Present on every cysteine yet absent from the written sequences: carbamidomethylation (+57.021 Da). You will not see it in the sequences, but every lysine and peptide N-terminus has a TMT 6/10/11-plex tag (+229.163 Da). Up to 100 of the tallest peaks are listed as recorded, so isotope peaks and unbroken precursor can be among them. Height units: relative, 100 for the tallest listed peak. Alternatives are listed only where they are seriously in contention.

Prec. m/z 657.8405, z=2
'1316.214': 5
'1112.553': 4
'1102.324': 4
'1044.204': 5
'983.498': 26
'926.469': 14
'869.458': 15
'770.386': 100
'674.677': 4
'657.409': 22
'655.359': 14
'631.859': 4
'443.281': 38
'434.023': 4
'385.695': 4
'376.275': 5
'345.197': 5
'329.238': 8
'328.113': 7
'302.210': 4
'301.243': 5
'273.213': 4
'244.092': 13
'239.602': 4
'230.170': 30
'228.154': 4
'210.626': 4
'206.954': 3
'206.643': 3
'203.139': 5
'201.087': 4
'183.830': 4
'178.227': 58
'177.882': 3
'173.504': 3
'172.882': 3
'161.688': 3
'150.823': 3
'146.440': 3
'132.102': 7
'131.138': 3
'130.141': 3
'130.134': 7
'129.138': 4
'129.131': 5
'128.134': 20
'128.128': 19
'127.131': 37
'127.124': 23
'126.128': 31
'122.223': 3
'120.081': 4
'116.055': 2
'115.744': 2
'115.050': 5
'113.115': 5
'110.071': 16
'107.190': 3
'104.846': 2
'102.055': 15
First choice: VNPDDVGGEAL
Match confidence: very high, 99%
Other contenders: none
Modifications: only the fixed ones
Elemental formula: C53[13C]4H92N13[15N]O21
Monoisotopic mass: 1313.6666 Da
Intensity explained: 69%
Termini: one end was not made by the enzyme
Peak labels:
| m/z | ion |
|---|---|
| 132.102 | y1 |
| 203.139 | y2 |
| 329.238 | b1 |
| 443.281 | b2 |
| 655.359 | b4 |
| 770.386 | b5 |
| 869.458 | b6 |
| 926.469 | b7 |
| 983.498 | b8 |
| 301.243 | a1 |
| 115.050 | int. GG |
| 201.087 | int. EA |
| 244.092 | int. GGE |
| 328.113 | int. PDD |
| 102.055 | imm E |
| 230.170 | whole tag |
| 126.128 | tag reporter |
| 127.124 | tag reporter |
| 127.131 | tag reporter |
| 128.128 | tag reporter |
| 128.134 | tag reporter |
| 129.131 | tag reporter |
| 129.138 | tag reporter |
| 130.134 | tag reporter |
| 130.141 | tag reporter |
| 131.138 | tag reporter |

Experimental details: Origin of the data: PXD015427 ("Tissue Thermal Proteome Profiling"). The sample was sourced from Rattus norvegicus. Heated tissue or blood lysates processed with modified SP3, trypsin digestion, TMT10 labelling; shotgun LC-MS/MS on Q Exactive and Orbitrap Fusion Lumos. Enzyme: trypsin. Precursor fragmentation: HCD.